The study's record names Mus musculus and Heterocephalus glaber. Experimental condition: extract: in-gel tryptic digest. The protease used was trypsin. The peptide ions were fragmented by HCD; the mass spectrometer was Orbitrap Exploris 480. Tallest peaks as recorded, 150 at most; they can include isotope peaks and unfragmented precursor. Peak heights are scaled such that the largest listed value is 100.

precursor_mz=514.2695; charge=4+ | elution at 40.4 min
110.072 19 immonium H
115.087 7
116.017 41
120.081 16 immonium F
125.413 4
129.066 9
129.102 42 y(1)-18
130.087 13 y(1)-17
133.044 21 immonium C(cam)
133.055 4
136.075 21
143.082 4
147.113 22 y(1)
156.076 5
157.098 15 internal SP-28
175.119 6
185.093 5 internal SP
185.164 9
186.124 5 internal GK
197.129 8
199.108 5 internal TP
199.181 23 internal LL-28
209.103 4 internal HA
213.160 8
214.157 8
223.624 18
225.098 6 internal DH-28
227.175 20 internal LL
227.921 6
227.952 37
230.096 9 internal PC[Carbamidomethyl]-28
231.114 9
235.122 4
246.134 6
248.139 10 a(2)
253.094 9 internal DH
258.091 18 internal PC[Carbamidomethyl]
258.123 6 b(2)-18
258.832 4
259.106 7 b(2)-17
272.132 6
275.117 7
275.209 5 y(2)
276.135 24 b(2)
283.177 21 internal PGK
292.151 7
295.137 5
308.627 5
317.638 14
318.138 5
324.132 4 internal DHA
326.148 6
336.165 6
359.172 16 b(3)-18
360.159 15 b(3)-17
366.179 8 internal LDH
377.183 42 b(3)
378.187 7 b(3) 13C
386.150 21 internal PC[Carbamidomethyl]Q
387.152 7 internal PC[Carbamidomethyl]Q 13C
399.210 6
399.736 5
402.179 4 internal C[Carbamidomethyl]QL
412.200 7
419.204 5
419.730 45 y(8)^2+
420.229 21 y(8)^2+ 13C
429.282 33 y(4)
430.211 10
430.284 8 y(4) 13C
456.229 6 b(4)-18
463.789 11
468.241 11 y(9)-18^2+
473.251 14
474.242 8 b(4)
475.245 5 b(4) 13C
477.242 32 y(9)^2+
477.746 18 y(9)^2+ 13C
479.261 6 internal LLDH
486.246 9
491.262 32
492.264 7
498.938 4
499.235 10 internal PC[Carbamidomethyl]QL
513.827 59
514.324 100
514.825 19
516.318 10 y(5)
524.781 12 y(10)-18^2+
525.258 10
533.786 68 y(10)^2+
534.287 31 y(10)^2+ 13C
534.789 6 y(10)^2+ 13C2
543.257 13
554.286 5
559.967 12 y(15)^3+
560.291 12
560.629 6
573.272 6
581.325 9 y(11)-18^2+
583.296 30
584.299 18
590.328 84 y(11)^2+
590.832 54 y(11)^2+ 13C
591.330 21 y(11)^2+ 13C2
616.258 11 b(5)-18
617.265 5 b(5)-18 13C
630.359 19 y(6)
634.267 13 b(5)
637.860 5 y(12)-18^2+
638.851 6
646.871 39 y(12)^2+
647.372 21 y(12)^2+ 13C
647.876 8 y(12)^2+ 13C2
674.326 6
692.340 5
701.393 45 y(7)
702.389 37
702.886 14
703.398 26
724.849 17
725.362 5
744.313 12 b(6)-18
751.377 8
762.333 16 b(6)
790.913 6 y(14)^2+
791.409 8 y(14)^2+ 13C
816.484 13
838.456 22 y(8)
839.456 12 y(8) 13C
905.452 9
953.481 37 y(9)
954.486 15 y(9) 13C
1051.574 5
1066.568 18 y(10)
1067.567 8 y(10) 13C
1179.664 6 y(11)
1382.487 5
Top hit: QFTPC[Carbamidomethyl]QLLLDHANSPGKK
Assignment confidence: very strong
Alternatives: none
Calculated mass: 2053.0415 Da | Intensity explained: 61% | Bonds covered: 15 of 17 | Measured neutral mass: 2053.049 Da | Residues whose order the peaks leave open: Q1-F2, P15-G16